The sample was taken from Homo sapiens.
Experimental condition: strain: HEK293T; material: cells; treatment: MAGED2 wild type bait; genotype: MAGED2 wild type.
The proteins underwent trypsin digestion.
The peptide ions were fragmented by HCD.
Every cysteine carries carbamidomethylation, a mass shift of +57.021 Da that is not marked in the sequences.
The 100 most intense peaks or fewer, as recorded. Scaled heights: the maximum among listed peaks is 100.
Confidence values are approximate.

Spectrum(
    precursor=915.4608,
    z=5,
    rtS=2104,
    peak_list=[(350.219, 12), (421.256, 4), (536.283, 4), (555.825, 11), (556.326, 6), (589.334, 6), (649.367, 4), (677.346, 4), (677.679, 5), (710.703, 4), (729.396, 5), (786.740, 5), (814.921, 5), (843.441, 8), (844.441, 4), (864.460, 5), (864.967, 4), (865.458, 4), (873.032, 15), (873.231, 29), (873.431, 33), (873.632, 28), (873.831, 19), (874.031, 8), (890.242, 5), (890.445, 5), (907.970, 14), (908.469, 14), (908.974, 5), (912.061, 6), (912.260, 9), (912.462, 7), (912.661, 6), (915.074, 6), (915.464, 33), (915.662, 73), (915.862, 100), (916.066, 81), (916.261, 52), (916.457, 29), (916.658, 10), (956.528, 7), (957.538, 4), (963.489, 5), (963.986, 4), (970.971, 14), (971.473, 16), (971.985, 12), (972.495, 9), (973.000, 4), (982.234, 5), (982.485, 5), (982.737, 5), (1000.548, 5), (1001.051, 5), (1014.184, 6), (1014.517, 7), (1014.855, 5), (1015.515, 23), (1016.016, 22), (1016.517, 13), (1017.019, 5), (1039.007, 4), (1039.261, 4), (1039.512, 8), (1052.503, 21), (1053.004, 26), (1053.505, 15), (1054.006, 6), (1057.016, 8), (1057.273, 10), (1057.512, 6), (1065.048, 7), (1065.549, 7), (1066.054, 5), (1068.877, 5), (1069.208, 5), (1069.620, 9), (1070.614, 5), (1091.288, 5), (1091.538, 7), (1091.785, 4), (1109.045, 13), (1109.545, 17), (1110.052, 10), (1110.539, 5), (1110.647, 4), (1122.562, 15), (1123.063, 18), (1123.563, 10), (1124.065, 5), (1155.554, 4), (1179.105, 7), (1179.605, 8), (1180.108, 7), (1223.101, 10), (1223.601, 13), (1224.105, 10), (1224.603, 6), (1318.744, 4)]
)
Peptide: LVHADLSEFNMLYHGGGVYIIDVSQSVEHDHPHALEFLRK
Confidence: secure
Formula: C207H310N56O60S
Calculated monoisotopic mass: 4572.2649 Da
Bond coverage: 16 of 39
Protein's organism: Homo sapiens
Order taken from the database: L1-V2, S7-Y13, H14-V18, S24-Q25, E28-H31, P32-K40
Peak annotations: b3 350.22, b4 421.26, b5 536.28, y9^2+ 555.83, y9^2+ iso1 556.33, b6 649.37, y17^3+ 677.35, y17^3+ iso1 677.68, y13^2+ 814.92, y14^2+ 864.46, y14^2+ iso1 864.97, y38^5+ 873.03, y38^5+ iso1 873.23, y38^5+ iso2 873.43, y38^5+ iso3 873.63, y15^2+ 907.97, y15^2+ iso1 908.47, y15^2+ iso2 908.97, precursor-17^5+ 912.06, precursor-17^5+ iso1 912.26, precursor-17^5+ iso2 912.46, precursor-17^5+ iso3 912.66, precursor^5+ 915.46, precursor^5+ iso1 915.66, precursor^5+ iso2 915.86, precursor^5+ iso3 916.07, y16-17^2+ 963.49, y16-17^2+ iso1 963.99, b18^2+ 970.97, b18^2+ iso1 971.47, b27^3+ 982.49, y27^3+ 1014.18, y27^3+ iso1 1014.52, y27^3+ iso2 1014.86, y17^2+ 1015.52, y17^2+ iso1 1016.02, y17^2+ iso2 1016.52, y17^2+ iso3 1017.02, b19^2+ 1052.50, b19^2+ iso1 1053.00, b19^2+ iso2 1053.51, b19^2+ iso3 1054.01, y18^2+ 1065.05, y18^2+ iso1 1065.55, y18^2+ iso2 1066.05, b20^2+ 1109.05, b20^2+ iso1 1109.55, b20^2+ iso2 1110.05, y9 1110.65, y19^2+ 1122.56, y19^2+ iso1 1123.06, y19^2+ iso2 1123.56, y19^2+ iso3 1124.07, y20^2+ 1179.11, y20^2+ iso1 1179.61, y20^2+ iso2 1180.11, b22^2+ 1223.10, b22^2+ iso1 1223.60, b22^2+ iso2 1224.11, b22^2+ iso3 1224.60